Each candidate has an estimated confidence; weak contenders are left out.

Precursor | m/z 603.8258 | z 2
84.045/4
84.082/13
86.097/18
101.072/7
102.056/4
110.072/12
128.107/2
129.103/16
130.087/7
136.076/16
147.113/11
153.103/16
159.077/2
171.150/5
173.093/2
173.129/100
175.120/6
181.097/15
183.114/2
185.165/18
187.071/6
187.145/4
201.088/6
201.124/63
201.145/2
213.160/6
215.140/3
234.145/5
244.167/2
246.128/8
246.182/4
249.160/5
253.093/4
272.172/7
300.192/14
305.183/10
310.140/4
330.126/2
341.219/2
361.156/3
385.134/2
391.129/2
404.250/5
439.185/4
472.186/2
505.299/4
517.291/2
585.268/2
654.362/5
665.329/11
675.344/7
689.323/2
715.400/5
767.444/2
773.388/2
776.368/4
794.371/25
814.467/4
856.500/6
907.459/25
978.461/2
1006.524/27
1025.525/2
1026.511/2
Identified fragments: 173.129 is a(2); 201.124 is b(2); 1006.524 is y(9); 907.459 is y(8); 794.371 is y(7); 86.097 is imm L/I; 185.165 is internal-VI-CO; 129.103 is y(1)-H2O; 300.192 is b(3); 84.082 is imm K-NH3; 665.329 is y(6); 147.113 is y(1); 305.183 is y(3); 130.087 is y(1)-NH3; 213.160 is internal-VI; 404.250 is y(4); 234.145 is y(2); 776.368 is y(7)-H2O; 505.299 is y(5); 102.056 is imm E; 84.045 is imm E-H2O; 361.156 is internal-C[Carbamidomethyl]TV; 159.077 is internal-AS; 391.129 is internal-EC[Carbamidomethyl]T; 183.114 is b(2)-H2O
Peptide call: TVVIEC[Carbamidomethyl]TVASK
Match probability: 99%
Could also be: -
Modifications: carbamidomethylation on C6; Precursor mass error: +3.7 ppm; Bond coverage: 9 of 10; Residues whose order the peaks leave open: T1-V2

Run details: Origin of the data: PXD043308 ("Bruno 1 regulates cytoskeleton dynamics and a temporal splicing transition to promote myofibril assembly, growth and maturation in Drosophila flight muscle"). Sample species: Drosophila melanogaster. Digestion of the proteins employed trypsin. For these measurements the instrument was Q Exactive HF and fragmentation was done by HCD.